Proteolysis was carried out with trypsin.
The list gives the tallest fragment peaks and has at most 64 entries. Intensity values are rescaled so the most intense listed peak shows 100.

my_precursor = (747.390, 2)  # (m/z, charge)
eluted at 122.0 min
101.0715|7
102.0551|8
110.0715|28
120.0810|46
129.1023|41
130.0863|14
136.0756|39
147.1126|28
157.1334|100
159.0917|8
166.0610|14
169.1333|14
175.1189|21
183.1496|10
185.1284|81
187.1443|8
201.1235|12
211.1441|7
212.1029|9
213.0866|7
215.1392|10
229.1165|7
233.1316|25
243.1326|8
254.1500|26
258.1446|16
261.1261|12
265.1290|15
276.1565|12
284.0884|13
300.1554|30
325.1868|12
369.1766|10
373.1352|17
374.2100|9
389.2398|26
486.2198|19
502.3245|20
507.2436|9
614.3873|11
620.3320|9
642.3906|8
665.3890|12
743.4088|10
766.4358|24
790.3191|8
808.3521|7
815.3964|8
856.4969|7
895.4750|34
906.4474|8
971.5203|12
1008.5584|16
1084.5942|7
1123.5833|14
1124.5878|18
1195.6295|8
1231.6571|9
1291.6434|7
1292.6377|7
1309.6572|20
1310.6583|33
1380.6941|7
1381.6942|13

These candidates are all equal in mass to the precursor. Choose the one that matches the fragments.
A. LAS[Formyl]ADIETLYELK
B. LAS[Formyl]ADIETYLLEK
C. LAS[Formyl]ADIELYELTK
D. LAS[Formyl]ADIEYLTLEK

It is B, LAS[Formyl]ADIETYLLEK.

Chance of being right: 85%
Ions assigned:
immonium E	102.06
y1-H2O	129.10
y1-NH3	130.09
immonium Y	136.08
y1	147.11
a2	157.13
b2	185.13
int(DI-CO)	201.12
int(IE-CO)	215.14
int(DI)	229.12
int(IE)	243.13
y2-H2O	258.14
y2	276.16
b3	300.16
int(AS[Formyl]AD)	373.14
y3	389.24
b5	486.22
y4	502.32
int(IETY)	507.24
y5	665.39
y6	766.44
y7	895.48
y8	1008.56
y9	1123.58
y9 isotope	1124.59
y11-H2O	1291.64
y11-NH3	1292.64
y11	1309.66
y11 isotope	1310.66
y12	1380.69